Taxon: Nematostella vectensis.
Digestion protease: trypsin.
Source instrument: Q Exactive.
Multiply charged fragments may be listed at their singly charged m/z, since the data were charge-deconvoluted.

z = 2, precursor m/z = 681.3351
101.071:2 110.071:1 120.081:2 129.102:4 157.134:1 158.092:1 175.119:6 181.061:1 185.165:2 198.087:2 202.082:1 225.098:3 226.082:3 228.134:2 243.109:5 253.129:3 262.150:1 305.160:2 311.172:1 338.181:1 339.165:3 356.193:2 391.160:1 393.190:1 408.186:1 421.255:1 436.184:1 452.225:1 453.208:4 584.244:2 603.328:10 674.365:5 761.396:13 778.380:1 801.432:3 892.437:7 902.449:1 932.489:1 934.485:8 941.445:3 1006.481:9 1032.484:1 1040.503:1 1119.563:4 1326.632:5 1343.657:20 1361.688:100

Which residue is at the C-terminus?
R, that is, arginine.

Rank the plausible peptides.
QNLNMSAPIMSR
Estimated confidence: 99%

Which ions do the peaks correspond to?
{"a1": 101.071, "y1-NH3": 158.092, "y1": 175.119, "b2-H2O": 225.098, "b2-NH3": 226.082, "b2": 243.109, "y2": 262.150, "b3-H2O": 338.181, "b3-NH3": 339.165, "b3": 356.193, "y3": 393.190, "b4-H2O": 452.225, "b4-NH3": 453.208, "b5-NH3": 584.244, "y5": 603.328, "y6": 674.365, "y7": 761.396, "y8": 892.437, "y9": 1006.481, "y10": 1119.563}

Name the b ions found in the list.
b2 and b3.